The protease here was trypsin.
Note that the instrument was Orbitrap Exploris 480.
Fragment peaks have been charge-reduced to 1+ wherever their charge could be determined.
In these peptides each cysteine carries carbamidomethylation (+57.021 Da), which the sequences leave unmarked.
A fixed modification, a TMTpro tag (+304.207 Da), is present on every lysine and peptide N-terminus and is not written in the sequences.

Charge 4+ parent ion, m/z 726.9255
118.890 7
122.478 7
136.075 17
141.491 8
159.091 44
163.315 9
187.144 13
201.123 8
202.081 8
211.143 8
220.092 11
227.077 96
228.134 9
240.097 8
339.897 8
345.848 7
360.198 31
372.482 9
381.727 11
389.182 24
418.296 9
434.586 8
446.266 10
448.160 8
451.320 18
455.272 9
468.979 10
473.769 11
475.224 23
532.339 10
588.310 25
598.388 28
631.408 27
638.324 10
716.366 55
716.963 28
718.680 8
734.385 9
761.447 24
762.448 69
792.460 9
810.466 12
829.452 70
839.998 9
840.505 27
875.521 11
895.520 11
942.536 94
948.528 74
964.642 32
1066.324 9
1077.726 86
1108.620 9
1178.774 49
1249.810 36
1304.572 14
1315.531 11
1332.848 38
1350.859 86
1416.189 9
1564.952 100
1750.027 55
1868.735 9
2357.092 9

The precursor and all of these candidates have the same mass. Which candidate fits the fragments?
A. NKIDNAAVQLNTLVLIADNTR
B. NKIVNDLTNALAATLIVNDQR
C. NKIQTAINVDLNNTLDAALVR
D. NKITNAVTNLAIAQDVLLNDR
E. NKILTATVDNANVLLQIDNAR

Selected: E, NKILTATVDNANVLLQIDNAR.

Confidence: 99%
Assignments: [(201.123, "internal-TV"), (360.198, "y(3)"), (475.224, "y(4)"), (588.310, "y(5)"), (716.366, "y(6)"), (829.452, "y(7)"), (839.998, "b(10)^2+"), (875.521, "b(11)^2+"), (942.536, "y(8)"), (964.642, "b(3)"), (1077.726, "b(4)"), (1178.774, "b(5)"), (1249.810, "b(6)"), (1332.848, "b(7)-H2O"), (1350.859, "b(7)"), (1564.952, "b(9)"), (1750.027, "b(11)")]